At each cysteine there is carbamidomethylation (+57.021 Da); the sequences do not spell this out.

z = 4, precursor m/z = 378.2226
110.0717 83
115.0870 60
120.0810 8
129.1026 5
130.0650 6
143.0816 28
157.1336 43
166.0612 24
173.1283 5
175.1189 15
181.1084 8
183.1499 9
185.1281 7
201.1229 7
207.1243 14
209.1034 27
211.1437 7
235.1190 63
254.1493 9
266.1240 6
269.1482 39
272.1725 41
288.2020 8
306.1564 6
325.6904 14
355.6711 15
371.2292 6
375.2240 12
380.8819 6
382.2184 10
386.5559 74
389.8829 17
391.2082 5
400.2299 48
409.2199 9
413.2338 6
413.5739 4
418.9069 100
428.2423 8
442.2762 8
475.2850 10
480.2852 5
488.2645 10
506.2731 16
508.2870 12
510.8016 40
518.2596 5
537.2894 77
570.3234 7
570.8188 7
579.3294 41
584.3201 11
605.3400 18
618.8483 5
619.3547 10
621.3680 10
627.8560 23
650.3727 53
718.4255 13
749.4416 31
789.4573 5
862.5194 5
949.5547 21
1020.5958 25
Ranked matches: {"AALPHASIVLHQPR": "firm, 99%"}
Modified residues: none
Theoretical neutral mass: 1508.8576 Da
Precursor mass error: +2.5 ppm
Share of listed intensity explained: 85%
Backbone bonds with an ion: 13 of 13
Fragment annotation:
immonium H 110.07
a2+ 115.09
b2+ 143.08
int. AL-CO 157.13
int. SI-CO 173.13
y1+ 175.12
int. HA-CO 181.11
int. LP-CO 183.15
int. AL 185.13
int. SI 201.12
int. PH-CO 207.12
int. HA 209.10
int. LP 211.14
int. PH 235.12
int. HQ 266.12
y4++ 269.15
y2+ 272.17
int. PHA 306.16
y5++ 325.69
int. ASIV 371.23
y6++ 375.22
y3-H2O+ 382.22
y10+++ 386.56
y3+ 400.23
int. HASI 409.22
b12+++ 413.57
y11+++ 418.91
y8++ 475.29
y13+++ 480.29
int. PHASI 506.27
y9++ 510.80
y4+ 537.29
y10-H2O++ 570.32
y10-NH3++ 570.82
y10++ 579.33
int. PHASIV 605.34
y11-H2O++ 618.85
y11++ 627.86
y5+ 650.37
y6+ 749.44
y7+ 862.52
y8+ 949.55
y9+ 1020.60

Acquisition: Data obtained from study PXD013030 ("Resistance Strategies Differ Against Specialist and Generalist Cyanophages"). Experimental condition: organism: Synechococcus; treatment: cyanophage infection. enzyme=trypsin. Fragmentation: HCD; instrument: Q Exactive.